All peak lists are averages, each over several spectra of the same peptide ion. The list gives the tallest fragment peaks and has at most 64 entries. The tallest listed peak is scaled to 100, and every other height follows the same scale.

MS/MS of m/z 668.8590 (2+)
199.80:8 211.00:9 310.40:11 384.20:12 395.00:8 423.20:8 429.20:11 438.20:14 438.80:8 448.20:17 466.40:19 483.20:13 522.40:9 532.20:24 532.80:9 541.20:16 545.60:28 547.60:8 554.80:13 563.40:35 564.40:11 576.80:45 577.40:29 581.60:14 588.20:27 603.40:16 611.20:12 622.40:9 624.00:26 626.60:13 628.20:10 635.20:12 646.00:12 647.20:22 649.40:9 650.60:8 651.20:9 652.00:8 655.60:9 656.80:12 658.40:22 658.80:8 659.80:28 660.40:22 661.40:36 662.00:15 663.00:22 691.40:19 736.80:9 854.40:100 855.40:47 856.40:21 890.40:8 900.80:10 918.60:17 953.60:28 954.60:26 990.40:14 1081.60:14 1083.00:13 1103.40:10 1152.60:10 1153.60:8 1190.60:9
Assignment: ALAQVYQDTLSK (0.99)
Modified residues: none | Explained intensity: 39% | Bond coverage: 9 of 11 | Order taken from the database: A1-L2, L10-S11
Explained peaks:
199.80 8 ?
211.00 9 ?
310.40 11 ?
384.20 12 b4
395.00 8 ?
423.20 8 ?
429.20 11 ?
438.20 14 ?
438.80 8 ?
448.20 17 y4
466.40 19 b5-NH3
483.20 13 b5
522.40 9 ?
532.20 24 ?
532.80 9 ?
541.20 16 ?
545.60 28 ?
547.60 8 ?
554.80 13 ?
563.40 35 y5
564.40 11 y5 13C
576.80 45 y10 2+
577.40 29 ?
581.60 14 ?
588.20 27 ?
603.40 16 ?
611.20 12 ?
622.40 9 ?
624.00 26 ?
626.60 13 ?
628.20 10 ?
635.20 12 ?
646.00 12 ?
647.20 22 ?
649.40 9 ?
650.60 8 ?
651.20 9 ?
652.00 8 ?
655.60 9 ?
656.80 12 ?
658.40 22 ?
658.80 8 ?
659.80 28 prec-H2O 2+
660.40 22 ?
661.40 36 ?
662.00 15 ?
663.00 22 ?
691.40 19 y6
736.80 9 ?
854.40 100 y7
855.40 47 y7 13C
856.40 21 ?
890.40 8 ?
900.80 10 ?
918.60 17 ?
953.60 28 y8
954.60 26 ?
990.40 14 b9
1081.60 14 y9
1083.00 13 ?
1103.40 10 ?
1152.60 10 y10
1153.60 8 y10 13C
1190.60 9 b11

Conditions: Organism(s): Danio rerio. The technique used to fragment the peptides was CID. Fragment tolerance: 0.5 m/z.